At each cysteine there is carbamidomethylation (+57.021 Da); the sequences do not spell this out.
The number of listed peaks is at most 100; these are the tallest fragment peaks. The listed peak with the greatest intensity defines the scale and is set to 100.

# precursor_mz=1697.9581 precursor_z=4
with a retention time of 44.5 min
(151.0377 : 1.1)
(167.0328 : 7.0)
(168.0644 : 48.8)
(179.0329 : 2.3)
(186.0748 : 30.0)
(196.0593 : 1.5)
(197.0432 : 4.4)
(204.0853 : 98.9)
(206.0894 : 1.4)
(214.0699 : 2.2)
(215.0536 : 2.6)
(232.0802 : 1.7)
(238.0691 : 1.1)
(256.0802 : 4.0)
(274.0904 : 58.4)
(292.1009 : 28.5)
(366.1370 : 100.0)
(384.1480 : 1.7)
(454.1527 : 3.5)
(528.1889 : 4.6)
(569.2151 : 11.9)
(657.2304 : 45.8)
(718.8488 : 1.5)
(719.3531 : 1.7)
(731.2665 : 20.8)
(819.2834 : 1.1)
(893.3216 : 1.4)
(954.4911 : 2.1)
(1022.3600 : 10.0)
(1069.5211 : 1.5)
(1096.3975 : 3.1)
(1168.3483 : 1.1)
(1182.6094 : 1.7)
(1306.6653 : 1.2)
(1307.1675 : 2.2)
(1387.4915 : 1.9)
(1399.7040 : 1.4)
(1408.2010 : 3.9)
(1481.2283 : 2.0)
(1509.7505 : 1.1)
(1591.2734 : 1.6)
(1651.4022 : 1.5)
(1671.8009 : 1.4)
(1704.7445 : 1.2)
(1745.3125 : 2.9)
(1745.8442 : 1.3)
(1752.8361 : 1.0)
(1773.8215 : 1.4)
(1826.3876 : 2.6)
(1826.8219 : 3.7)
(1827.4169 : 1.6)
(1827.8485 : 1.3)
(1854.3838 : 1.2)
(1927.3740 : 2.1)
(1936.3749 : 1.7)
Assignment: not identified
Neutral mass: 6787.803 Da

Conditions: For digestion, trypsin was used. The fragments were produced by HCD.